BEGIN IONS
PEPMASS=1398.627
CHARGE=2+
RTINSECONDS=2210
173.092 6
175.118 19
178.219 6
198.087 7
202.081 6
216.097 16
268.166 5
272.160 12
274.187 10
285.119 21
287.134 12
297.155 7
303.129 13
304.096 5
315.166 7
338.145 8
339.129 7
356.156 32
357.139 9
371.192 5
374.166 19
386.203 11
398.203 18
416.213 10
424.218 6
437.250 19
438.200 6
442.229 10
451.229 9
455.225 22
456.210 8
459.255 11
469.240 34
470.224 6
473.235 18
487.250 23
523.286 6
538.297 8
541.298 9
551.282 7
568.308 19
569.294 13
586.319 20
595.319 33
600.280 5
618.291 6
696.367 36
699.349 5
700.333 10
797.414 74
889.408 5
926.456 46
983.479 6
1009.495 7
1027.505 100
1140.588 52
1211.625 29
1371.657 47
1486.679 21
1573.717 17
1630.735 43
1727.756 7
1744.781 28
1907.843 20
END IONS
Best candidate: LSNTAVMGDYNGSDC(cam)ALTETTGTYVR, 99%
Modified residues: carbamidomethylation on C15; Chemical formula: C115H182N32O45S2; Share of listed intensity explained: 83%; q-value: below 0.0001; Protein: Hypothetical lipoprotein (Fjoh_4843, A5FAC1); Location: 72-97; Order not fixed by the main ion series: L1-N3, M7-D9
Interpreted peaks: 1027.505: y9 | 797.414: y7 | 1140.588: y10 | 1371.657: y12 | 926.456: y8 | 1630.735: y15 | 696.367: y6 | 469.240: b5-H2O | 595.319: y5 | 1211.625: y11 | 1744.781: y16 | 487.250: b5 | 1486.679: y13 | 285.119: internal SNT-H2O | 1907.843: y17 | 586.319: b6 | 374.166: internal SNTA | 568.308: b6-H2O | 175.118: y1 | 437.250: y3 | 398.203: b4-H2O | 1573.717: y14 | 216.097: internal NT | 569.294: b6-NH3 | 303.129: internal SNT | 287.134: internal NTA | 272.160: internal TAV | 459.255: a5 | 386.203: internal NTAV | 700.333: b7-NH3 | 274.187: y2 | 416.213: b4 | 538.297: y4 | 315.166: b3 | 198.087: internal NT-H2O | 1009.495: y9-H2O | 1727.756: y16-NH3 | 297.155: b3-H2O | 202.081: internal SN | 470.224: b5-NH3 | 173.092: internal TA | 699.349: b7-H2O | 304.096: internal MGD | 889.408: b9

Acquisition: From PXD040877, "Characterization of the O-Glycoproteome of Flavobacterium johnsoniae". The biological material was derived from Flavobacterium johnsoniae UW101. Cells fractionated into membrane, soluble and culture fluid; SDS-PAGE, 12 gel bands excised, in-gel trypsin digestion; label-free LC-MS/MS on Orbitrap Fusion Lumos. The digestion used trypsin. Instrument used: Orbitrap Fusion Lumos.